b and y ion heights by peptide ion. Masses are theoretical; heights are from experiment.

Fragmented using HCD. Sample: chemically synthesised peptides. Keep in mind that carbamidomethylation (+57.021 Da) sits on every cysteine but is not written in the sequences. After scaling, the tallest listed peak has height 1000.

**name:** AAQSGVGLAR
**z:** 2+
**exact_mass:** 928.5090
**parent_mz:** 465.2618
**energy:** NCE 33
m/z	I	label
858.479	20	y9
787.442	200	y8
659.383	1000	y7
572.352	460	y6
515.330	170	y5
416.262	580	y4
359.240	40	y3
271.140	50	b3
246.156	120	y2
175.119	270	y1
143.081	220	b2

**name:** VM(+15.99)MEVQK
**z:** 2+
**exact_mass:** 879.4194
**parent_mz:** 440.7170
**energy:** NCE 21
m/z	I	label
781.358	400	y6
734.321	50	b6
634.323	1000	y5
606.263	60	b5
507.194	90	b4
503.282	100	y4
391.183	240	y6(2+)
378.152	40	b3
374.240	70	y3
275.171	60	y2
247.111	480	b2
147.113	140	y1

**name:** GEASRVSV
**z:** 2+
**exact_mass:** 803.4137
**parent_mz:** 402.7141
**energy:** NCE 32
m/z	I	label
687.342	40	b7
618.357	1000	y6
547.320	280	y5
501.242	70	b5
460.288	40	y4
258.108	10	b3
205.118	70	y2
187.071	280	b2
118.086	70	y1

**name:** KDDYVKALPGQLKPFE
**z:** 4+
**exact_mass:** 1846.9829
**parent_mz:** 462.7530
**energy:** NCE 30
m/z	I	label
1215.637	20	b11
933.504	190	b8
915.493	20	y8
820.420	70	b7
818.441	40	y7
802.938	30	y14(2+)
761.419	40	y6
749.383	160	b6
728.912	20	b13(2+)
664.864	70	b12(2+)
633.361	300	y5
621.288	310	b5
614.358	40	y11(2+)
608.322	130	b11(2+)
567.651	100	b15(3+)
544.293	240	b10(2+)
535.628	20	y14(3+)
522.219	80	b4
520.277	330	y4
518.628	60	b14(3+)
515.782	60	b9(2+)
467.256	1000	b8(2+)
458.250	50	y8(2+)
410.714	110	b7(2+)
392.182	750	y3
363.198	20	b10(3+)
359.156	80	b3
317.184	30	y5(2+)
295.129	140	y2
244.129	80	b2
148.060	480	y1

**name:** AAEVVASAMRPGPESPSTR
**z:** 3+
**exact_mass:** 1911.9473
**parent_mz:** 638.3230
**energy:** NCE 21
m/z	I	label
986.509	10	b10
927.453	70	y9
885.944	80	y17(2+)
821.422	220	y16(2+)
773.379	70	y7
771.888	780	y15(2+)
722.354	1000	y14(2+)
699.367	30	b8
686.836	530	y13(2+)
643.320	220	y12(2+)
628.330	40	b7
607.801	250	y11(2+)
542.284	90	b11(2+)
541.298	100	b6
493.758	60	b10(2+)
470.261	190	b5
464.230	40	y9(2+)
371.193	270	b4
272.124	200	b3
143.081	90	b2

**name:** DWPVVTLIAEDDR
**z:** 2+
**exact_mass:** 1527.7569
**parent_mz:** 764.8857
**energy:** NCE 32
m/z	I	label
1227.658	640	y11
1130.605	270	y10
1031.537	1000	y9
932.468	990	y8
831.421	370	y7
718.337	680	y6
698.351	30	b6
614.333	160	y11(2+)
605.253	480	y5
597.303	40	b5
534.215	140	y4
498.235	90	b4
405.173	70	y3
399.166	250	b3
302.114	450	b2
290.146	390	y2
175.119	290	y1

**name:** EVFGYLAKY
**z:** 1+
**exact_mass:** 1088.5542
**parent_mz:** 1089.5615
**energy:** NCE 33
m/z	I	label
908.488	35	b8
861.451	233	y7
780.393	128	b7
714.382	186	y6
709.356	256	b6
657.361	140	y5
596.271	756	b5
494.297	395	y4
433.208	942	b4
381.213	546	y3
376.187	244	b3
310.176	1000	y2
229.118	570	b2
182.081	23	y1

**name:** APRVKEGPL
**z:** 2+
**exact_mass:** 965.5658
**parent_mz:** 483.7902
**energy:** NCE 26
m/z	I	label
798.483	50	y7
738.426	850	b7
681.404	833	b6
642.382	117	y6
552.362	600	b5
543.314	67	y5
448.272	317	y8(2+)
424.267	133	b4
415.219	133	y4
399.745	83	y7(2+)
369.716	83	b7(2+)
325.198	217	b3
286.176	517	y3
229.155	1000	y2
169.097	67	b2
132.102	50	y1

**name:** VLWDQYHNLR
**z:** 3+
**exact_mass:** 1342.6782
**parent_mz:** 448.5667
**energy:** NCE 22
m/z	I	label
945.454	30	y7
830.427	20	y6
702.368	30	y5
622.812	260	y9(2+)
566.270	1000	y8(2+)
539.305	30	y4
473.230	110	y7(2+)
415.717	30	y6(2+)
402.246	20	y3
213.160	110	b2